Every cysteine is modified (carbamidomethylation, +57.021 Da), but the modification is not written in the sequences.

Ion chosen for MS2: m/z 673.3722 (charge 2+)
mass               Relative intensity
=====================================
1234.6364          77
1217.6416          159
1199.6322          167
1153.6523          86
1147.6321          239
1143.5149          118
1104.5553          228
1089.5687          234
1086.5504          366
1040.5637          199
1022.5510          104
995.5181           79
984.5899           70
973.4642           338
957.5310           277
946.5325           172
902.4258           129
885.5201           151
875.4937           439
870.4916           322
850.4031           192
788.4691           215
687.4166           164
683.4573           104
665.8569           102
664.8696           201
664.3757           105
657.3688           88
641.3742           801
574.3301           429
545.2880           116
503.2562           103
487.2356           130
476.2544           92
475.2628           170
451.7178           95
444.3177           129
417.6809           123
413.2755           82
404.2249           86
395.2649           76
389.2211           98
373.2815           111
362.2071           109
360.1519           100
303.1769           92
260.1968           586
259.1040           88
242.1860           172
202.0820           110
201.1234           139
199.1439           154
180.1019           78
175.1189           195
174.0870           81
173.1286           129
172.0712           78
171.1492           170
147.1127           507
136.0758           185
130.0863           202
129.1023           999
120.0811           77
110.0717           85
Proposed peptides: {"KLM(+15.99)SPEAEAILK": 0.99}
Mods: oxidation on M3; Calculated monoisotopic mass: 1344.7323 Da; Share of listed intensity explained: 52%; Cleavages seen: 8 of 11; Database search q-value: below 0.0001; Observed mass: 1344.730 Da
Fragment ions: 129.1023 -> y1-H2O, 130.0863 -> y1-NH3, 147.1127 -> y1, 242.1860 -> b2, 260.1968 -> y2, 373.2815 -> y3, 389.2211 -> b3, 444.3177 -> y4, 451.7178 -> b8++, 476.2544 -> b4, 487.2356 -> b9++, 641.3742 -> precursor-CH4SO++, 870.4916 -> y8, 902.4258 -> b8, 957.5310 -> y9, 973.4642 -> b9, 1022.5510 -> b10-CH4SO, 1040.5637 -> y10-CH4SO, 1086.5504 -> b10, 1104.5553 -> y10, 1153.6523 -> y11-CH4SO, 1199.6322 -> b11, 1217.6416 -> y11

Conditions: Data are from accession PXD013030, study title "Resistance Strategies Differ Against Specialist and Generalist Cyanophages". The sample: organism: Synechococcus; treatment: uninfected. The proteins underwent trypsin digestion. Acquired on Q Exactive with HCD.